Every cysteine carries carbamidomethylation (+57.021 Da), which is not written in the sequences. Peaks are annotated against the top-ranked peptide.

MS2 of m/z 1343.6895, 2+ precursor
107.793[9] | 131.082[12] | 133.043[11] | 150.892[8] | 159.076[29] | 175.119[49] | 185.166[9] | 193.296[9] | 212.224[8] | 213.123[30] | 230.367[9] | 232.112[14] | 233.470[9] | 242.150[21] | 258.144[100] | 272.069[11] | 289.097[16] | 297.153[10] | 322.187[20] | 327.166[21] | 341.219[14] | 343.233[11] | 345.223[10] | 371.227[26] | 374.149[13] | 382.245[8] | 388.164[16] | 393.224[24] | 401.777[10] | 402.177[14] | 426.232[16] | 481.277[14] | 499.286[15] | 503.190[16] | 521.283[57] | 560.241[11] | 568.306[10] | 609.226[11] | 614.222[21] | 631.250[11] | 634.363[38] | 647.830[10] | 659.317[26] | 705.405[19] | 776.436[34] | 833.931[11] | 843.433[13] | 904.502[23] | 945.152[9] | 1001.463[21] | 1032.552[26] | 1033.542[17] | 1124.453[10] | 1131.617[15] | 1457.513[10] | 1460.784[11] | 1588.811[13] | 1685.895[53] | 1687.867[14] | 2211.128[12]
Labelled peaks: y1 +R 175.119, y2 +F 322.187, y3 +A 393.224, y4 +Q 521.283, y5 +I 634.363, y6 +A 705.405, y7 +A 776.436, y8 +Q 904.502, y9 +Q 1032.552, y10 +V 1131.617, y13 +SLE 1460.784, y16 +PGA 1685.895, b2 +SA 159.076, b3 +V 258.144, b4 +I 371.227, b5 +Q 499.286, b6 +C 659.317, b9 +VNE 1001.463, b5-H2O 481.277, a2 131.082, a4 343.233, int. IQ 242.150, int. QC 289.097, int. VIQ 341.219, int. CVN 374.149, int. QCV 388.164, int. IQC 402.177, int. PGASL 426.232, int. CVNE 503.190, imm C(cam) 133.043
Proposed peptide: SAVIQCVNEPGASLEVQQAAIQAFR (near certain, 99%)
Elemental formula: C115H188N34O38S
Calculated mass: 2685.3544 Da
Precursor error: +3.7 ppm
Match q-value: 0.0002
Observed mass: 2685.364 Da
Residues whose order the peaks leave open: S1-A2, V7-E9, P10-A12, S13-E15

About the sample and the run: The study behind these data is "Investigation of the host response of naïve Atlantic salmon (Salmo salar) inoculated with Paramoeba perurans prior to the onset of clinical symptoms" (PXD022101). The specimen is from Salmo salar. The sample: material: blood serum. Protease for the digest: trypsin. Mass spectrometer: Q Exactive. Fragmentation method: HCD.